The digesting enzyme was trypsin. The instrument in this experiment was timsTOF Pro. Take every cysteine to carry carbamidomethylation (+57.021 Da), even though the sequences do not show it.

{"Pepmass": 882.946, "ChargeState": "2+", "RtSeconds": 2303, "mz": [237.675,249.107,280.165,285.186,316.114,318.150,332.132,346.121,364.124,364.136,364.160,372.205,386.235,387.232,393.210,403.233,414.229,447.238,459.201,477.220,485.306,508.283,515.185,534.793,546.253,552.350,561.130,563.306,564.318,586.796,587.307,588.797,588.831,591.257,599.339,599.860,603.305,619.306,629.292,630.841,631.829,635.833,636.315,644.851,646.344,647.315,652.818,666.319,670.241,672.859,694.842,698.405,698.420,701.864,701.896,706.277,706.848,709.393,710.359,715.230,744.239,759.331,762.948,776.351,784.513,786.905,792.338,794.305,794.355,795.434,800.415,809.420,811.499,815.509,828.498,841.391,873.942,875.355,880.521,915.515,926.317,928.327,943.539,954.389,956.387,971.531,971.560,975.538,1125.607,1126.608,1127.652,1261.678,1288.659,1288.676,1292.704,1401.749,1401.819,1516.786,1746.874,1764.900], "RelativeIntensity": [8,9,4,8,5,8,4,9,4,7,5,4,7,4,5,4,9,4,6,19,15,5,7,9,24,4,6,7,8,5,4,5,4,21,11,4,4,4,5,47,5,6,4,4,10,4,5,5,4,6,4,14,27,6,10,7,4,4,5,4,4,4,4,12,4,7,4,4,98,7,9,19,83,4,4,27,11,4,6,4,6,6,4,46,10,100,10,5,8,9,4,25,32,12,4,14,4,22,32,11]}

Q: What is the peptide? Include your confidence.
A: KGVTVNVICPGYIDTE
Assignment confidence: 0.99
Also possible: none close

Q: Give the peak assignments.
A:
* 249.107 = y2
* 346.121 = y3-H2O
* 364.136 = y3
* 386.235 = b4
* 459.201 = y4-H2O
* 477.220 = y4
* 485.306 = b5
* 534.793 = b10^2+
* 546.253 = internal PGYID
* 563.306 = b11^2+
* 599.339 = b6
* 635.833 = b12-H2O^2+
* 636.315 = b12-NH3^2+
* 644.851 = b12^2+
* 698.420 = b7
* 776.351 = y7-H2O
* 794.355 = y7
* 800.415 = b15-H2O^2+
* 809.420 = b15^2+
* 811.499 = b8
* 873.942 = precursor-H2O^2+
* 943.539 = a9
* 954.389 = y8
* 971.531 = b9
* 1125.607 = b11
* 1126.608 = b11 13C
* 1288.676 = b12
* 1401.749 = b13
* 1516.786 = b14

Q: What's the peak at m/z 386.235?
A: The peak at m/z 386.235 is b4: the first 4 residues (KGVT), charge 1+.

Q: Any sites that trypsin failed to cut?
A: 1; cleavage was missed after K1.